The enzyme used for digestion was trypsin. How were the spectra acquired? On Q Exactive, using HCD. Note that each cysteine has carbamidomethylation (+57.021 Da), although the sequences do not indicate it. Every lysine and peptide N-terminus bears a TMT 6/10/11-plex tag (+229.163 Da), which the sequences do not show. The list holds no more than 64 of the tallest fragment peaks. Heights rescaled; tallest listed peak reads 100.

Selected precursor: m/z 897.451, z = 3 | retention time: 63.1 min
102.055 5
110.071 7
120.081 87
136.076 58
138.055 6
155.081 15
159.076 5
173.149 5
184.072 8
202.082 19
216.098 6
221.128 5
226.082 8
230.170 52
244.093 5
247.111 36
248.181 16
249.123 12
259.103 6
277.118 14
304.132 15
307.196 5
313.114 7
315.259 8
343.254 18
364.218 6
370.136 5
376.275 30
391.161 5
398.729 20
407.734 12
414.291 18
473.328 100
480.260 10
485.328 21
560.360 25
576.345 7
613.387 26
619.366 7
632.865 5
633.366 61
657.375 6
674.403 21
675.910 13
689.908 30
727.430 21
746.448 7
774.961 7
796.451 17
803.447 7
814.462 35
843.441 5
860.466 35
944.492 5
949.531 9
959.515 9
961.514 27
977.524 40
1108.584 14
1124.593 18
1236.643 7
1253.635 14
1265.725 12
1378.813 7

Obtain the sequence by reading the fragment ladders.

Neutral precursor mass: 2689.331 Da, from m/z 897.451 at charge 3+.

y series (read from the C-terminus; start 19.018, water plus a proton):
y1 376.275: +357.257 = K(+229.16)
y2 473.328: +97.053 = P
y3 560.360: +87.032 = S
y4 674.403: +114.043 = N
y5 803.447: +129.044 = E
y6 860.466: +57.019 = G
y7 961.514: +101.048 = T
y8 1108.584: +147.070 = F
y ion 1236.643: +128.059 = perhaps Q, or A + G (order unknown)
MH+ minus the last y ion: 1453.70 = a gap, not read here

b-ion ladder, read starting at the N-terminus, from a single proton (1.007):
b1 343.254: +342.247 = L/I with the terminal +229.16
b2 414.291: +71.037 = A
b3 485.328: +71.037 = A
b4 613.387: +128.059 = Q
b5 727.430: +114.043 = N
b6 814.462: +87.032 = S
b7 977.524: +163.062 = Y
b8 1124.593: +147.069 = F
b9 1253.635: +129.042 = E

Between the cleavages of b 1253.635 and y 1236.643, by the precursor mass: 201.07 = perhaps N + S (order unknown)

Together the steps give LAAQNSYFE[gap 201.07][gap 128.059]FTGENSPK, with each open stretch written as its mass. L = Leu or Ile.

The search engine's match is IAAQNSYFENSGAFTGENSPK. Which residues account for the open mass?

- NS: calculated 201.075, observed 201.07
- GA: calculated 128.059, observed 128.059
The peptide's calculated mass is 2689.339 Da.

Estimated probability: 99%
Assignments: 473.328: y2; 120.081: immonium F; 136.076: immonium Y; 230.170: whole tag; 977.524: b7; 814.462: b6; 860.466: y6; 376.275: y1; 961.514: y7; 613.387: b4; 560.360: y3; 727.430: b5; 485.328: b3; 674.403: y4; 202.082: NS internal; 343.254: b1; 1124.593: b8; 414.291: b2; 796.451: b6-18; 277.118: FE internal; 1253.635: b9; 1108.584: y8; 249.123: FT internal; 949.531: a7; 959.515: b7-18; 226.082: EN-18 internal; 184.072: NS-18 internal; 315.259: a1; 1236.643: y10; 803.447: y5; 259.103: NSG internal; 657.375: y4-17; 216.098: SGA internal; 843.441: y6-17; 159.076: TG internal; 102.055: immonium E; 391.161: FEN internal; 244.093: EN internal; 221.128: FT-28 internal; 944.492: y7-17